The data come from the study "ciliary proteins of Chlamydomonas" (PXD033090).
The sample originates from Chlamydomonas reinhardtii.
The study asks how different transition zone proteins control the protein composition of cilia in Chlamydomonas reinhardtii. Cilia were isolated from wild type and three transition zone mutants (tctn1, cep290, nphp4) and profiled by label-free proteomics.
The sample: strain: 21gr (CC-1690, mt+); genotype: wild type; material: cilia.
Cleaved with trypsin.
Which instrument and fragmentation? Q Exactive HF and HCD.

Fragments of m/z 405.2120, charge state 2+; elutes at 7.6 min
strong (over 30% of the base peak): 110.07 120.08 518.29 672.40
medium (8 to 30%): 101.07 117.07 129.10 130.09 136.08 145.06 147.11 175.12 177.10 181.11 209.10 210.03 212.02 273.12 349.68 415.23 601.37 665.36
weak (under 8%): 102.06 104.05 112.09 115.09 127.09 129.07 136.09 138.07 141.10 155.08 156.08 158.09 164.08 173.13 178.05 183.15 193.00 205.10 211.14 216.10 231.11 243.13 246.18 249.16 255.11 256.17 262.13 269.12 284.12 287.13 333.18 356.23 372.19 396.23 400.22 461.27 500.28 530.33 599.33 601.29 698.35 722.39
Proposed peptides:
  SGFGSQVK 99%
Error: +1.9 ppm
Backbone bonds with an ion: 6 of 7
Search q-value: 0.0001
Protein match: Uncharacterized protein (CHLRE_06g261900v5, A8HXB8)
Order not shown by the fragments: S5-Q6
Identified fragments:
- 101.07: Q immonium
- 117.07: a_2
- 120.08: F immonium
- 129.10: y_1-H2O
- 130.09: y_1-NH3
- 145.06: b_2
- 147.11: y_1
- 246.18: y_2
- 255.11: internal GSQ-H2O
- 273.12: internal GSQ
- 333.18: y_6 2+
- 356.23: y_3-H2O
- 372.19: internal GSQV
- 461.27: y_4
- 500.28: y_5-H2O
- 518.29: y_5
- 665.36: y_6
- 722.39: y_7